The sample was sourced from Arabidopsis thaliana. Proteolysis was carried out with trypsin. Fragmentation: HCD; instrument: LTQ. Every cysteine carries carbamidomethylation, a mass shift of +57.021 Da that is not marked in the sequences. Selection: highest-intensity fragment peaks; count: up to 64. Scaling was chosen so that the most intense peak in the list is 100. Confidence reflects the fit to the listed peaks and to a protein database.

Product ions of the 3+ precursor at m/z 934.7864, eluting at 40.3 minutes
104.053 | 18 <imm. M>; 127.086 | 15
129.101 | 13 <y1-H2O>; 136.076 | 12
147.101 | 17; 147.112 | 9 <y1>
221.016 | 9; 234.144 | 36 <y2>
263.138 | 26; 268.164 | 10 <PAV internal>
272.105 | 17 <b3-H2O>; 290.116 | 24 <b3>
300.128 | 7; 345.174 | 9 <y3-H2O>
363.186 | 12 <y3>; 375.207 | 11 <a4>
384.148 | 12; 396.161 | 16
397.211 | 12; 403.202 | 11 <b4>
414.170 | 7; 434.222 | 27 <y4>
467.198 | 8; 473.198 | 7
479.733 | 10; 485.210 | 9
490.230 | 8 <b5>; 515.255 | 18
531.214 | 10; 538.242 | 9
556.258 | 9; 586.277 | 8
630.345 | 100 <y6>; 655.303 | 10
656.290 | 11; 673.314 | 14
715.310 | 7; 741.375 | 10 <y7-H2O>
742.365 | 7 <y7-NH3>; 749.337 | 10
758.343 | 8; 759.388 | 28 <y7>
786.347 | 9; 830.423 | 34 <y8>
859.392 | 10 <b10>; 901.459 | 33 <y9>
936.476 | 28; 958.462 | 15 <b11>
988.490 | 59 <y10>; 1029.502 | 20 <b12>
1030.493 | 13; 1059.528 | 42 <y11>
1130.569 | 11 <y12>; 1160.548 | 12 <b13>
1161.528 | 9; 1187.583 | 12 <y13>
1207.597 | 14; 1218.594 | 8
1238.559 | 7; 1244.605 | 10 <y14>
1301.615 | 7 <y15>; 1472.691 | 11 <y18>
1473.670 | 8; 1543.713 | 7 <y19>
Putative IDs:
1. MSALSSGGPAVAMVAGGGGGGAASAAEPVAESK: 99%
Monoisotopic mass: 2801.3324 Da | Mass error: +1.8 ppm | Share of listed intensity explained: 63% | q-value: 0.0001